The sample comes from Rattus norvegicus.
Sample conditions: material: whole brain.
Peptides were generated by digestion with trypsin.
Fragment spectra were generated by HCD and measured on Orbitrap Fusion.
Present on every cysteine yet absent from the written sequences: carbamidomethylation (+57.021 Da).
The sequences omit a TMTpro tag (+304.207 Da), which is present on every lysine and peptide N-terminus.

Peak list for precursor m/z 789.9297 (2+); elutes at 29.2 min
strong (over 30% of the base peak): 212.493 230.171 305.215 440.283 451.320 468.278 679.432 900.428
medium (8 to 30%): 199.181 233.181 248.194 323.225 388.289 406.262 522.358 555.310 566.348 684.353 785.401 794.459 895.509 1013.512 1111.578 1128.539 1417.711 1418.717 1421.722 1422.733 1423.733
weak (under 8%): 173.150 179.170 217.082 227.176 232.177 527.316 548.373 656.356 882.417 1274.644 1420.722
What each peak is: 451.320 y1; 566.348 y2; 679.432 y3; 794.459 y4; 895.509 y5; 1111.578 y7; 468.278 b1; 555.310 b2; 684.353 b3; 785.401 b4; 900.428 b5; 1013.512 b6; 1128.539 b7; 882.417 b5-H2O; 440.283 a1; 527.316 a2; 656.356 a3; 217.082 internal-SE; 305.215 cleaved tag
Sequence: YSETDLDK
Probability: 0.99
PTMs: only the fixed ones
Monoisotopic mass: 1577.8434 Da
Precursor mass error: +0.9 ppm
Observed mass: 1577.845 Da
Order not shown by the fragments: none